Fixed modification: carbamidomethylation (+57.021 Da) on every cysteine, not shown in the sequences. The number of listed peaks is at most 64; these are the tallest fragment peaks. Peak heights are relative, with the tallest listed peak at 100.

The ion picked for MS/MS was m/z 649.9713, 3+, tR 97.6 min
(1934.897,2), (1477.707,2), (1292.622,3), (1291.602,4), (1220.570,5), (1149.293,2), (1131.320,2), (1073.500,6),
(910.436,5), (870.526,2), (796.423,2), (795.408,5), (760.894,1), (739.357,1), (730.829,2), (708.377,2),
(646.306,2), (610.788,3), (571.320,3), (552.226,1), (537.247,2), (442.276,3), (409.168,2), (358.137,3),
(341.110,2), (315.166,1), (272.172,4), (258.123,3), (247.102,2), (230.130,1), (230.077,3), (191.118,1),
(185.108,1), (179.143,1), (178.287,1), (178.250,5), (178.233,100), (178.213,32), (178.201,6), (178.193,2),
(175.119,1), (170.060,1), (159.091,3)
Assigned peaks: 175.119 [y1] | 272.172 [y2] | 442.276 [y4] | 571.320 [y5] | 708.377 [y6] | 795.408 [y7] | 910.436 [y8] | 1073.500 [y9] | 537.247 [y9²⁺] | 1220.570 [y10] | 610.788 [y10²⁺] | 1291.602 [y11] | 646.306 [y11²⁺] | 230.077 [b2] | 358.137 [b3] | 730.829 [y12-NH3²⁺] | 341.110 [b3-NH3] | 159.091 [Imm-W]
Putative peptide: DNQIWAFYDSHEGLPR - near certain, 99%
Error: +0.5 ppm
Explained intensity: 25%
Cleavages seen: 12 of 15
Measured neutral mass: 1946.892 Da
Order taken from the database: D1-N2, I4-W5, G13-L14

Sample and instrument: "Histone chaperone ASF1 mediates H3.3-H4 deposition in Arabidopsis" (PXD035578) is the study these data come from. This sample is of Arabidopsis thaliana origin. The sample: strain: Col-0; method: IP-MS, 140 min gradient, Orbitrap. Digested with trypsin. Fragment ions were generated by HCD.